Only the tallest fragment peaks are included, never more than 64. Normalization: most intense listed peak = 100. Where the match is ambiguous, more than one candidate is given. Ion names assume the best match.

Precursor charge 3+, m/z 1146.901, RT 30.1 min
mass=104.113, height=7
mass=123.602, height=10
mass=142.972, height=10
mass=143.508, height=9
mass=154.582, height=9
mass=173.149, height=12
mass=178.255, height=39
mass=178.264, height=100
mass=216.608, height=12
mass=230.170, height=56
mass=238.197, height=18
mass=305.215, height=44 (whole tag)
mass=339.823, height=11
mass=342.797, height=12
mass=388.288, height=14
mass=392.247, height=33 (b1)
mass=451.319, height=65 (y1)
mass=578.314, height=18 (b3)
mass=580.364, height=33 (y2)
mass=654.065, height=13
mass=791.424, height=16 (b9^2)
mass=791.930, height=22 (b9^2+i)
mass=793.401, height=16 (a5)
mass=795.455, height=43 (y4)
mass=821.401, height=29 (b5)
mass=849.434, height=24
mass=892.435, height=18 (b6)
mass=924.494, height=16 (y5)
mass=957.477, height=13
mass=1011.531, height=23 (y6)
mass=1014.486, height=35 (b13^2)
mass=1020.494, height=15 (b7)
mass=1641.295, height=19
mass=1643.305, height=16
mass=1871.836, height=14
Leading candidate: [TMTpro]-SGENEAQK[TMTpro]EDSEDTGELSESQEK[TMTpro] (firm, 99%)
Calculated mass: 3437.6739 Da; Share of listed intensity explained: 51%; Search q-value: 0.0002; Protein match: SH3 domain-binding glutamic acid-rich protein (Sh3bgr, Q9WUZ7); Location: 136-158; Taxon: Mus musculus; Precursor neutral mass: 3437.681 Da; Order taken from the database: G2-E3, N4-E5, K8-E9, D10-D13, T14-L17, S20-Q21

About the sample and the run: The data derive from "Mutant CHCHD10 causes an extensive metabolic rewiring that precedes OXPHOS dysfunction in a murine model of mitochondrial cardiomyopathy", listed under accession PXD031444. Derived from Mus musculus. Conditions of this sample: material: heart. Proteolysis was carried out with trypsin. Instrument: Orbitrap Fusion Lumos; fragmentation: HCD.